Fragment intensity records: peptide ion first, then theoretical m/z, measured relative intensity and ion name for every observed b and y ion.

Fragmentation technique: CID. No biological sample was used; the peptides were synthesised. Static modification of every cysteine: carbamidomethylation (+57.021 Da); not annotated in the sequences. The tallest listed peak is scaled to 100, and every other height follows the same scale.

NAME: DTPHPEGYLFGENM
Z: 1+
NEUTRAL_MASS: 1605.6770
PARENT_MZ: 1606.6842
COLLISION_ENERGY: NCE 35
597.234/2.0[y5] 677.289/6.0[b6] 710.318/3.0[y6] 734.310/3.0[b7] 897.374/15.0[b8]
930.403/3.0[y8] 1010.458/23.0[b9] 1059.445/2.0[y9] 1156.498/100.0[y10] 1157.526/42.0[b10]
1214.548/9.0[b11] 1293.557/22.0[y11] 1343.590/39.0[b12] 1390.610/69.0[y12] 1457.633/25.0[b13]
1491.657/32.0[y13]
$$$$

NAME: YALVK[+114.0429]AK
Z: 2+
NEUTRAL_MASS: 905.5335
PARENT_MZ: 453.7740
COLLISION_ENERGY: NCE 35
147.113/2.0[y1] 218.150/7.0[y2] 235.108/59.0[b2] 336.724/15.0[y5^2] 348.192/30.0[b3]
372.242/2.0[y6^2] 380.721/2.0[b6^2] 447.260/10.0[b4] 460.288/37.0[y3] 559.356/56.0[y4]
672.440/100.0[y5] 689.398/9.0[b5] 743.477/10.0[y6] 760.435/5.0[b6]
$$$$

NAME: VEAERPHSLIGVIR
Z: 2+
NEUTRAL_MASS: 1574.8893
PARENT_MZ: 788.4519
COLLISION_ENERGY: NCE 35
429.198/2.0[b4] 444.293/4.0[y4] 453.725/3.0[b8^2] 496.306/5.0[y9^2] 510.267/4.0[b9^2]
557.377/6.0[y5] 566.809/4.0[b10^2] 574.357/32.0[y10^2] 585.299/15.0[b5] 595.320/15.0[b11^2]
638.878/1.0[y11^2] 644.854/6.0[b12^2] 670.461/3.0[y6] 674.396/100.0[y12^2] 701.396/2.0[b13^2]
738.918/2.0[y13^2] 757.493/6.0[y7] 819.411/2.0[b7] 894.552/3.0[y8] 906.443/1.0[b8]
991.605/50.0[y9] 1019.527/2.0[b9] 1132.611/5.0[b10] 1189.632/2.0[b11] 1288.701/5.0[b12]
1401.785/10.0[b13]
$$$$

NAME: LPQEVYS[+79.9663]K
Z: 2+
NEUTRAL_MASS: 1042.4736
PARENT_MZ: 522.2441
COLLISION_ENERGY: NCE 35
211.144/9.0[b2] 288.625/1.0[y4^2] 314.111/7.0[y2] 339.203/4.0[b3] 353.146/1.0[y5^2]
417.176/100.0[y6^2] 465.702/34.0[y7^2] 468.245/12.0[b4] 477.174/14.0[y3] 567.314/17.0[b5]
576.243/6.0[y4] 705.286/4.0[y5] 730.377/12.0[b6] 833.344/7.0[y6] 897.375/2.0[b7]
930.397/5.0[y7]
$$$$

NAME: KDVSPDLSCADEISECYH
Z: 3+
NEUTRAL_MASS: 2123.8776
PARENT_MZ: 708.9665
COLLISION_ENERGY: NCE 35
319.140/3.0[y2] 343.198/3.0[b3] 348.126/1.0[y5^2] 404.668/5.0[y6^2] 421.716/2.0[b8^2]
430.230/10.0[b4] 479.171/19.0[y3] 501.732/2.0[b9^2] 526.703/3.0[y8^2] 537.250/7.0[b10^2]
562.222/2.0[y9^2] 594.764/10.0[b11^2] 608.213/30.0[y4] 642.309/11.0[b6] 659.285/51.0[b12^2]
685.753/11.0[y11^2] 695.245/100.0[y5] 715.827/10.0[b13^2] 742.295/3.0[y12^2] 755.393/14.0[b7]
759.343/32.0[b14^2] 808.329/26.0[y6] 823.864/21.0[b15^2] 842.425/8.0[b8] 848.335/10.0[y14^2]
891.851/4.0[y15^2] 903.880/7.0[b16^2] 937.372/6.0[y7] 941.385/1.0[y16^2] 985.411/19.0[b17^2]
998.899/2.0[y17^2] 1002.456/7.0[b9] 1052.399/10.0[y8] 1073.493/4.0[b10] 1123.436/3.0[y9]
1188.520/3.0[b11] 1317.563/4.0[b12]
$$$$

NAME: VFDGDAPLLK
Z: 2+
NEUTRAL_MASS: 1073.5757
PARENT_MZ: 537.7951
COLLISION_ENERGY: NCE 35
247.144/29.0[b2] 260.197/2.0[y2] 362.171/12.0[b3] 414.727/1.0[y8^2] 419.193/2.0[b4]
470.334/9.0[y4] 488.261/12.0[y9^2] 605.257/3.0[b6] 656.398/5.0[y6] 713.419/20.0[y7]
828.446/100.0[y8] 928.477/3.0[b9] 975.515/5.0[y9]
$$$$

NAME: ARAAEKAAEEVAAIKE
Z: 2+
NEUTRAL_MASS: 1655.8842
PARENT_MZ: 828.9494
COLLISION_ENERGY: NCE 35
276.155/21.0[y2] 299.183/2.0[b3] 370.220/7.0[b4] 385.219/6.0[b8^2] 389.239/11.0[y3]
449.741/4.0[b9^2] 460.277/10.0[y4] 499.262/32.0[b5] 514.262/15.0[b10^2] 531.314/14.0[y5]
563.796/17.0[b11^2] 579.822/1.0[y11^2] 599.315/23.0[b12^2] 627.357/27.0[b6] 630.382/12.0[y6]
634.833/49.0[b13^2] 644.343/2.0[y12^2] 691.375/100.0[b14^2] 698.394/29.0[b7] 715.380/3.0[y14^2]
755.423/92.0[b15^2] 759.425/11.0[y7] 769.432/35.0[b8] 793.431/3.0[y15^2] 888.467/5.0[y8]
898.474/39.0[b9] 959.504/7.0[y9] 1027.517/42.0[b10] 1030.542/8.0[y10] 1126.585/39.0[b11]
1158.636/12.0[y11] 1197.622/41.0[b12] 1268.659/66.0[b13] 1381.743/94.0[b14] 1429.753/6.0[y14]
$$$$

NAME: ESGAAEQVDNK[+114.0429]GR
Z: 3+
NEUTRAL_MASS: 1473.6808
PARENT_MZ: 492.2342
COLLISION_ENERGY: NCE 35
232.140/2.0[y2] 294.664/4.0[y4^2] 352.178/21.0[y5^2] 401.712/11.0[y6^2] 465.741/23.0[y7^2]
474.278/5.0[y3] 530.263/42.0[y8^2] 565.781/100.0[y9^2] 601.300/2.0[y10^2] 622.281/4.0[b11^2]
629.810/10.0[y11^2]
$$$$

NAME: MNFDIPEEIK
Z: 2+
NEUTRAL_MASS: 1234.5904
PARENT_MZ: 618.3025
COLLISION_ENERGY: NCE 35
246.091/35.3[b2] 260.197/11.8[y2] 389.239/11.8[y3] 393.159/17.7[b3] 495.761/11.8[y8^2]
508.186/29.4[b4] 552.782/17.7[y9^2] 728.419/41.2[y6] 843.446/64.7[y7] 976.408/5.9[b8]
990.514/100.0[y8] 1089.492/5.9[b9] 1104.557/17.7[y9]
$$$$

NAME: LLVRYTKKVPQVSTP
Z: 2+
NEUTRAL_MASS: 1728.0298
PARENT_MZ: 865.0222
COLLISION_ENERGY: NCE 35
482.345/2.0[b4] 628.330/12.0[y6] 645.408/2.0[b5] 663.916/5.0[b11^2] 713.451/15.0[b12^2]
727.398/4.0[y7] 746.456/3.0[b6] 756.967/14.0[b13^2] 807.490/100.0[b14^2] 855.493/3.0[y8]
874.551/8.0[b7] 1002.646/12.0[b8] 1084.636/6.0[y10] 1101.714/48.0[b9]
$$$$

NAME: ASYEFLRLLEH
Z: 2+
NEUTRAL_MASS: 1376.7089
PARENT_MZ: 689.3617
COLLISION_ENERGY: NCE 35
285.119/7.0[y2] 398.203/5.0[y3] 434.222/1.0[b7^2] 451.182/4.0[b4] 464.274/3.0[y7^2]
490.764/2.0[b8^2] 511.287/9.0[y4] 528.795/5.0[y8^2] 598.251/4.0[b5] 610.327/28.0[y9^2]
611.827/6.0[b10^2] 653.843/12.0[y10^2] 667.389/41.0[y5] 711.335/2.0[b6] 780.473/17.0[y6]
867.436/16.0[b7] 927.541/23.0[y7] 980.520/15.0[b8] 1056.584/9.0[y8] 1093.604/58.0[b9]
1219.647/2.0[y9] 1222.647/100.0[b10]
$$$$

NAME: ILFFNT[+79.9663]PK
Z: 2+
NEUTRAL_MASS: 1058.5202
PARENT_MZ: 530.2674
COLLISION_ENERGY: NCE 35
227.175/28.0[b2] 244.166/2.0[y2] 374.244/7.0[b3] 417.183/9.0[y6^2] 425.180/2.0[y3]
473.725/4.0[y7^2] 521.312/10.0[b4] 539.223/3.0[y4] 686.291/13.0[y5] 816.369/2.0[b6]
833.359/100.0[y6] 946.443/5.0[y7]
$$$$

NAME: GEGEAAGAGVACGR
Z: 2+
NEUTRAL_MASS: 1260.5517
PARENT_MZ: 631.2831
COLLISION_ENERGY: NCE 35
187.071/3.0[b2] 232.140/5.0[y2] 244.093/4.0[b3] 345.671/2.0[y7^2] 373.135/6.0[b4]
374.182/1.0[y8^2] 392.171/19.0[y3] 409.701/1.0[y9^2] 444.173/7.0[b5] 445.219/4.0[y10^2]
463.208/53.0[y4] 509.740/2.0[y11^2] 515.210/20.0[b6] 538.251/9.0[y12^2] 562.277/13.0[y5]
572.231/11.0[b7] 602.772/5.0[y13^2] 619.298/82.0[y6] 643.268/11.0[b8] 690.335/24.0[y7]
700.290/6.0[b9] 747.357/100.0[y8] 799.358/25.0[b10] 818.394/46.0[y9] 870.395/12.0[b11]
889.431/32.0[y10] 1030.426/6.0[b12] 1075.495/3.0[y12] 1087.447/1.0[b13]
$$$$

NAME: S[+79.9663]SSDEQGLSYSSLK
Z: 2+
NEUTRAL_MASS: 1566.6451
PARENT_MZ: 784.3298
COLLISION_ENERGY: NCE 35
255.038/3.0[b2] 260.197/1.0[y2] 342.070/3.0[b3] 347.229/8.0[y3] 434.261/26.0[y4]
457.097/7.0[b4] 491.764/2.0[y9^2] 556.285/2.0[y10^2] 586.139/6.0[b5] 597.324/24.0[y5]
613.799/3.0[y11^2] 657.315/13.0[y12^2] 684.356/100.0[y6] 700.831/2.0[y13^2] 714.198/8.0[b6]
771.219/5.0[b7] 797.440/9.0[y7] 854.462/52.0[y8] 884.303/10.0[b8] 971.335/2.0[b9]
982.520/32.0[y9] 1111.563/9.0[y10] 1134.399/3.0[b10] 1221.431/3.0[b11] 1226.590/9.0[y11]
1313.622/3.0[y12] 1421.547/3.0[b13]
$$$$